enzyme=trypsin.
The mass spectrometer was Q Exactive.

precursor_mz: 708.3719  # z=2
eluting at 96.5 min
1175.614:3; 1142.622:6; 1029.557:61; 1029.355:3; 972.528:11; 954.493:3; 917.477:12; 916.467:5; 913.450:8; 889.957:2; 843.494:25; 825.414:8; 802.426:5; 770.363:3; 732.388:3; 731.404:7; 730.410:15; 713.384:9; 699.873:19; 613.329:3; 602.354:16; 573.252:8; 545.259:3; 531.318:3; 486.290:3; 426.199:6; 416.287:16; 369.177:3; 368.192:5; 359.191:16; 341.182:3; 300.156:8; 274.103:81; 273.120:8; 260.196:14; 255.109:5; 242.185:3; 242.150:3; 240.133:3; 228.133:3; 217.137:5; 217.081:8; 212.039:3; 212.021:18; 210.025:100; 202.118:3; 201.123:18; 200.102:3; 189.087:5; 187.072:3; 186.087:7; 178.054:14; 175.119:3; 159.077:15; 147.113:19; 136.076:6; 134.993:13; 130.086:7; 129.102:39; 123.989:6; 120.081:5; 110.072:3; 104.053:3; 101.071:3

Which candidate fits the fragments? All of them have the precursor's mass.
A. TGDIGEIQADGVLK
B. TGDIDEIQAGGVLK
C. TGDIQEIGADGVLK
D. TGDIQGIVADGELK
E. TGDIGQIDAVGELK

Answer A: TGDIGEIQADGVLK. How many b and y ions does each candidate match? 12 for A, 7 for B, 9 for C, 7 for D and 8 for E.

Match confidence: very strong
Ion assignments:
- 101.071: imm(Q)
- 129.102: y(1)-H2O+
- 130.086: y(1)-NH3+
- 147.113: y(1)+
- 159.077: b(2)+
- 187.072: int(GE)
- 200.102: int(QA)
- 242.150: int(IQ)
- 242.185: y(2)-H2O+
- 260.196: y(2)+
- 274.103: b(3)+
- 300.156: int(IGE)
- 369.177: b(4)-H2O+
- 416.287: y(4)+
- 426.199: b(5)-H2O+
- 531.318: y(5)+
- 545.259: a(6)+
- 573.252: b(6)+
- 602.354: y(6)+
- 713.384: y(7)-NH3+
- 730.410: y(7)+
- 843.494: y(8)+
- 972.528: y(9)+
- 1029.557: y(10)+